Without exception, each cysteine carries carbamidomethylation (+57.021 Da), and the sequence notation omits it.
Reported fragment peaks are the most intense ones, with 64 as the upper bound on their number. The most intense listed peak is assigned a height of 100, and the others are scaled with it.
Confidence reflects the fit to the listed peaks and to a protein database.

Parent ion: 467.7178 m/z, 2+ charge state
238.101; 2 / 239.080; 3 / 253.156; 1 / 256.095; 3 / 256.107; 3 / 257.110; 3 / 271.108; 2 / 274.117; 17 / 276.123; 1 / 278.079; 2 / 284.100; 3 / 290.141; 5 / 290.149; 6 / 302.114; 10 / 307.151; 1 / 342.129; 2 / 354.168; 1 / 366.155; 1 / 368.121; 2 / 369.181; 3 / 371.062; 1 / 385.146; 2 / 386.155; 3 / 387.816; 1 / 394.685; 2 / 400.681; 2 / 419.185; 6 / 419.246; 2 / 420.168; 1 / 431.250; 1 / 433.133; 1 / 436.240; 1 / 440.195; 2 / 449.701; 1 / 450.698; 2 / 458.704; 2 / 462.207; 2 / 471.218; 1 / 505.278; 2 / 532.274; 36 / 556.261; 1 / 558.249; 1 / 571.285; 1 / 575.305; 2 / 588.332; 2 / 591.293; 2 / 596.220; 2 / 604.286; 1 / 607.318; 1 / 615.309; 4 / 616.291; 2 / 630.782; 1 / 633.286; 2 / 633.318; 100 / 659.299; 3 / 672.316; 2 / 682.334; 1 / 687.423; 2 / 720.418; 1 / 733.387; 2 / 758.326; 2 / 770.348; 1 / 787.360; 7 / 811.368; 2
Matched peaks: y5+ at 633.318 | y4+ at 532.274 | a2+ at 274.117 | b2+ at 302.114 | y3+ at 419.185 | y2+ at 290.149 | y5-H2O+ at 615.309 | b2-H2O+ at 284.100 | y5-NH3+ at 616.291 | b3-H2O+ at 385.146 | p-H2O++ at 458.704
ID: DWTLEDR, probability 98%
Precursor mass error: +2.0 ppm
Matched intensity: 66%
Bonds covered: 4 of 6
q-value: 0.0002
Protein match: Glutamate--cysteine ligase (CCNA_03527, A0A0H3CDJ0)
Position in protein: 356-362
Taxon: Caulobacter vibrioides
Precursor neutral mass: 933.421 Da

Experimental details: The sample was sourced from Caulobacter vibrioides NA1000. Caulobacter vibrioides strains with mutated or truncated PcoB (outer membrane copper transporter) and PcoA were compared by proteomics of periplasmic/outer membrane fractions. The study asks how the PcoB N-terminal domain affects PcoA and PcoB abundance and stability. Conditions of this sample: strain: NA1000; medium: PYE. Protease used: trypsin. Spectra were acquired on timsTOF Pro.